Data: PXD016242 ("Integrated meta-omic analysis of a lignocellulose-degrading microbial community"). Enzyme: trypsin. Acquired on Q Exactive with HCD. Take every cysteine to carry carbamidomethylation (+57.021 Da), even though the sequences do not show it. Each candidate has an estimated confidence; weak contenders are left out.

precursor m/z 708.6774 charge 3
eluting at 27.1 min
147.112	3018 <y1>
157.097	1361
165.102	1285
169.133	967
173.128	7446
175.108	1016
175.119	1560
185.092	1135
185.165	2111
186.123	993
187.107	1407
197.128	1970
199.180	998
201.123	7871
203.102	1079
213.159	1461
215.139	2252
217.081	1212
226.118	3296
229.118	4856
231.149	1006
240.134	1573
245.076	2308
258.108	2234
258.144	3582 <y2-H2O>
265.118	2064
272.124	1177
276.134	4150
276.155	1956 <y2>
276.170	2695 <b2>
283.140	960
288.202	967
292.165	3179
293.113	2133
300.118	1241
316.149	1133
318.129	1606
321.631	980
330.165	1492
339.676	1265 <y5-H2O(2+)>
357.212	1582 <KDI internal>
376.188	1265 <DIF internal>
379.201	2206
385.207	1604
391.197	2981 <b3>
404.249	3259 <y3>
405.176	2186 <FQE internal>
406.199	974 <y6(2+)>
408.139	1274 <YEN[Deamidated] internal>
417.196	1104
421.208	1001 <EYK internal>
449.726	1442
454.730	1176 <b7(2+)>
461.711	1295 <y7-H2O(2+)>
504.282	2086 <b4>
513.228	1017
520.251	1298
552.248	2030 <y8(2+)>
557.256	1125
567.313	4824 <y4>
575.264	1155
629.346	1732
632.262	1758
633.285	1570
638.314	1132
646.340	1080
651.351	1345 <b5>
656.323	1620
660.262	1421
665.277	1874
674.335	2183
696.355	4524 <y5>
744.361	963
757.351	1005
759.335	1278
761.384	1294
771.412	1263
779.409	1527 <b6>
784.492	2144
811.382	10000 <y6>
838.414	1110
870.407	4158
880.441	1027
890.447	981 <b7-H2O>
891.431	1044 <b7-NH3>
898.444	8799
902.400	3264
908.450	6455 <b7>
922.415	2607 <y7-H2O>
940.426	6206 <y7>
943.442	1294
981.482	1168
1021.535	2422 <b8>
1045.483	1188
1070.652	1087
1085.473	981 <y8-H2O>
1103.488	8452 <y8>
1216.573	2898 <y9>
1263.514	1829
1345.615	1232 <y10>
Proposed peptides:
* FKDIFQEIYEN[Deamidated]EYKEK 99%
Elemental formula: C99H142N20O32
Precursor error: +0.2 ppm
Backbone bonds with an ion: 14 of 15
Organism: Acetivibrio thermocellus
Neutral mass: 2123.010 Da
Residues whose order the peaks leave open: F1-K2